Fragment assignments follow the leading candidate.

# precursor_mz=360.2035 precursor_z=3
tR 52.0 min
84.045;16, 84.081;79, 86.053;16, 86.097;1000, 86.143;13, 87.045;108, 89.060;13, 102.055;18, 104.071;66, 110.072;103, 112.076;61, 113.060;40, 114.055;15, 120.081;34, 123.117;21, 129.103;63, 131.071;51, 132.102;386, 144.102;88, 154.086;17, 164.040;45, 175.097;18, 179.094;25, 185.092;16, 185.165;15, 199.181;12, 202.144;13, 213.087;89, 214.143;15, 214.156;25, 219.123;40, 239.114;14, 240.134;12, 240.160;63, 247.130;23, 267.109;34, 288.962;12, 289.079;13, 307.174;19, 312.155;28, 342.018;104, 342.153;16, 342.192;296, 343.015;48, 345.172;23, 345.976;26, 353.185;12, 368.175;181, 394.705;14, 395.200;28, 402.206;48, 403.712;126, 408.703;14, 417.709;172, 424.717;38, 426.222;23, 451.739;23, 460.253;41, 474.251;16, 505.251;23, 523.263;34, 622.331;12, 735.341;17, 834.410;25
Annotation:
- 132.102: y1
- 267.109: b2
- 395.200: b3
- 523.263: b4
- 735.341: b6
- 368.175: b6^2
- 834.410: b7
- 417.709: b7^2
- 474.251: b8^2
- 505.251: b4-H2O
- 408.703: b7-H2O^2
- 239.114: a2
- 185.092: internal-PD-CO
- 213.087: internal-PD
- 312.155: internal-PDV
- 84.045: E-H2O immonium
- 84.081: K-NH3 immonium
- 86.097: L/I immonium
- 102.055: E immonium
- 110.072: H immonium
Assignment: HEKQPDVIL, confident, 99%
Molecular formula: C48H79N13O15
Share of listed intensity explained: 56%
Backbone bonds with an ion: 6 of 8
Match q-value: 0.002
Protein: Utrophin (UTRN, P46939)
Position in protein: 1928-1936
Species: Homo sapiens
Residues whose order the peaks leave open: H1-E2, P5-D6

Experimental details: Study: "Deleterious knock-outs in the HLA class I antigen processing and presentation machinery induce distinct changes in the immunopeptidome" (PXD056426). The sample was obtained from Homo sapiens. The peptides under study were measured in the absence of a protease digestion step. Acquisition: HCD on Q Exactive HF.